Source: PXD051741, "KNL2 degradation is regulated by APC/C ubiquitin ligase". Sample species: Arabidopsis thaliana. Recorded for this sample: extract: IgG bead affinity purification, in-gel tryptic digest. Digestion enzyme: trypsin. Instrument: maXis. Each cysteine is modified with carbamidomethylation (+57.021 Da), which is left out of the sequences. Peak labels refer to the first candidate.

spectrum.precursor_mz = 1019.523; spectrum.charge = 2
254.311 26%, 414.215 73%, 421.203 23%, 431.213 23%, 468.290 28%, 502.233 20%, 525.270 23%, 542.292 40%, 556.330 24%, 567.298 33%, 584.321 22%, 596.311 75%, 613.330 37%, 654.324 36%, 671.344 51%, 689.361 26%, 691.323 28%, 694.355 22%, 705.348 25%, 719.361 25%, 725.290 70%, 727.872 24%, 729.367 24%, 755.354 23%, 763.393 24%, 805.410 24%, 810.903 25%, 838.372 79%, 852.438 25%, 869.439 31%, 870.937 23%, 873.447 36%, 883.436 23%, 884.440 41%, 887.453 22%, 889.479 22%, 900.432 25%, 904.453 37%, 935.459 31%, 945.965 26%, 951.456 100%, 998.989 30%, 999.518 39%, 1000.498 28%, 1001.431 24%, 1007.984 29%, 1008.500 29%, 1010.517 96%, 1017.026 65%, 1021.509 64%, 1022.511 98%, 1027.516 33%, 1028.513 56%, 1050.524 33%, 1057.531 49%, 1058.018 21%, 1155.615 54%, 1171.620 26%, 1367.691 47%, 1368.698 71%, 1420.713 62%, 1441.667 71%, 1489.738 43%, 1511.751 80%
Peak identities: 1010.517 (precursor-H2O++) | 1511.751 (y14+) | 414.215 (b3+) | 1368.698 (y12+ iso1) | 1155.615 (y10+) | 671.344 (b6+) | 1367.691 (y12+) | 654.324 (b6-NH3+) | 567.298 (b5-NH3+) | 468.290 (y4+) | 719.361 (y13-NH3++) | 727.872 (y13++) | 883.436 (b8+) | 584.321 (b5+)
Sequence: IWNLGSPDPNFTLDAHLK (0.90)
Molecular formula: C94H140N24O27
Theoretical neutral mass: 2037.0320 Da
Explained intensity: 26%
Bonds covered: 6 of 17
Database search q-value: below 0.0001